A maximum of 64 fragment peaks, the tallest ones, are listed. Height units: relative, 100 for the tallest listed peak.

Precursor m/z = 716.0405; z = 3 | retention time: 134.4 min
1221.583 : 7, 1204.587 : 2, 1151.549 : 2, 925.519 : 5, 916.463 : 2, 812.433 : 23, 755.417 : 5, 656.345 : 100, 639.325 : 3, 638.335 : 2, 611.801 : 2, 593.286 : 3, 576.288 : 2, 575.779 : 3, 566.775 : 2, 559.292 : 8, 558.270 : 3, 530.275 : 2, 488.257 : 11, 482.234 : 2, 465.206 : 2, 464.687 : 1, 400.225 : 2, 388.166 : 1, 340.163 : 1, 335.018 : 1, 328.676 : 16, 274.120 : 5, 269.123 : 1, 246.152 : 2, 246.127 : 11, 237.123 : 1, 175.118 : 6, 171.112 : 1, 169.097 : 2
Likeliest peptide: C[+57.0215]LNGLKETYAALGVPAGNAAR, probability 99%
Modified residues: carbamidomethylation on C1; Matched intensity: 91%; Bonds covered: 13 of 20; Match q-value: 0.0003; Residues the ladder does not order: C1-L2, G4-L5, K6-T8, Y9-A10, G17-A19
Fragment annotation: 175.118 -> y1; 246.152 -> y2; 488.257 -> y5; 559.292 -> y6; 656.345 -> y7; 328.676 -> y7++; 755.417 -> y8; 812.433 -> y9; 925.519 -> y10; 274.120 -> b2; 388.166 -> b3; 558.270 -> b5; 916.463 -> b8; 575.779 -> b10++; 1221.583 -> b11; 639.325 -> y7-NH3; 566.775 -> b10-H2O++; 246.127 -> a2; 530.275 -> a5; 169.097 -> internal-PA; 171.112 -> internal-GL; 340.163 -> internal-PAGN; 482.234 -> internal-PAGNAA

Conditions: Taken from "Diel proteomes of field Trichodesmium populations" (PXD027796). The sample: organism: Trichodesmium; material: colonies of mixed morphology; setting: open ocean surface, subtropical Atlantic; extract: SDS protein extract, tryptic digest. The digestion used trypsin. The experiment used Q Exactive HF as its mass spectrometer.